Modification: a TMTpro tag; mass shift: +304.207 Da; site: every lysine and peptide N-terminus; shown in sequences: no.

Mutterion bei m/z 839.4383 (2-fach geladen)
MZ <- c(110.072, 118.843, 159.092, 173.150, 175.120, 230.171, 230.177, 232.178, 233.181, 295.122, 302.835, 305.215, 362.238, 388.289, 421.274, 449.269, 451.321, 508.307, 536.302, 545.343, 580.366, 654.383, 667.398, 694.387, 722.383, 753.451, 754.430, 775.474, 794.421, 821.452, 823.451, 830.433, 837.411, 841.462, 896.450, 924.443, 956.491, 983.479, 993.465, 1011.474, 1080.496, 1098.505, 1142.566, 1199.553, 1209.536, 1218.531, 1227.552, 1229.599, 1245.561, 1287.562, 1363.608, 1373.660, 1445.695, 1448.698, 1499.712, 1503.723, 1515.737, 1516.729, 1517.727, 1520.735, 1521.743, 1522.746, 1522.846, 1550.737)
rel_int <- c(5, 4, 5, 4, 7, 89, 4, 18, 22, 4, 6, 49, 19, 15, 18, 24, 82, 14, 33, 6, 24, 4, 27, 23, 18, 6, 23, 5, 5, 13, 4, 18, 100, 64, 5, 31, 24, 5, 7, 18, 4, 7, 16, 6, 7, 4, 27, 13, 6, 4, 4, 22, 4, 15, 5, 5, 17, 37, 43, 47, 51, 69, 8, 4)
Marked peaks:
451.32  y1+ +K
580.37  y2+ +E
667.40  y3+ +S
754.43  y4+ +S
841.46  y5+ +S
956.49  y6+ +D
1142.57  y7+ +W
1229.60  y8+ +S
362.24  b1+ +G
449.27  b2+ +S
536.30  b3+ +S
722.38  b4+ +W
837.41  b5+ +D
924.44  b6+ +S
1011.47  b7+ +S
1098.51  b8+ +S
1227.55  b9+ +E
823.45  y5-H2O+
993.47  b7-H2O+
1080.50  b8-H2O+
1209.54  b9-H2O+
421.27  a2+
508.31  a3+
694.39  a4+
896.45  a6+
983.48  a7+
1199.55  a9+
830.43  prec-H2O++
159.09  immonium W
305.22  whole tag
Peptide candidates:
- GSSWDSSSEK [99%]
Modifications: only the fixed ones
Chemical formula: C59[13C]14H114N14[15N]4O26
Calculated mass: 1676.8503 Da
Bond coverage: 9 of 9
Neutral mass: 1676.862 Da
Residues whose order the peaks leave open: none

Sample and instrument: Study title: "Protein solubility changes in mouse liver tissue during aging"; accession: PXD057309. Derived from Mus musculus. Sample conditions: run type: fraction series; material: liver; fraction: 31. Proteins were proteolysed with trypsin. Mass spectrometer: Orbitrap Exploris 480. Fragmentation method: HCD.